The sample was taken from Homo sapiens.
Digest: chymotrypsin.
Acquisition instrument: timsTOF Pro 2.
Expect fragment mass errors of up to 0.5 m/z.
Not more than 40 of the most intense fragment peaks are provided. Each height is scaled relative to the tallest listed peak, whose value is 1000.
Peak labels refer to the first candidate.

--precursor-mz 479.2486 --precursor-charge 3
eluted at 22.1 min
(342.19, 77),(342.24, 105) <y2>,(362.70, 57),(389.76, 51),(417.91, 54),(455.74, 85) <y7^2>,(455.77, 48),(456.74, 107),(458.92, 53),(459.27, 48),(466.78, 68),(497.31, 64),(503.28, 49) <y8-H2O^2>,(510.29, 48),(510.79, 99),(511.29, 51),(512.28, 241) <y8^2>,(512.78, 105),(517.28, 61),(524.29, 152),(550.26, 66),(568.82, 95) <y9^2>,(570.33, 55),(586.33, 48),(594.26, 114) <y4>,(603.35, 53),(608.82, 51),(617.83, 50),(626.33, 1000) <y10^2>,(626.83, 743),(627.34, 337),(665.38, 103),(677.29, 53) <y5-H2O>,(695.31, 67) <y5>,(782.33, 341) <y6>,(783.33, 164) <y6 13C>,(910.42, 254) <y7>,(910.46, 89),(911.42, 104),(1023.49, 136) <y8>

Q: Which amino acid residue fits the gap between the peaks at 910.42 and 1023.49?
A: The gap amounts to 113.07; the matching residue is leucine or isoleucine (L/I) at residue mass 113.08.

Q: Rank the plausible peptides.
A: AIDIIKSTHDHW, very high

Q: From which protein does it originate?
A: Inorganic pyrophosphatase (PPA1, Q15181), residues 216 to 227.

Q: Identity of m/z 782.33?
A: The peak at m/z 782.33 comes from y6, that is, the last 6 residues (STHDHW), charge 1+.

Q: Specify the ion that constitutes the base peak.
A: The peak at m/z 626.33 is the ion y10^2, which here means the last 10 residues (DIIKSTHDHW), charge 2+.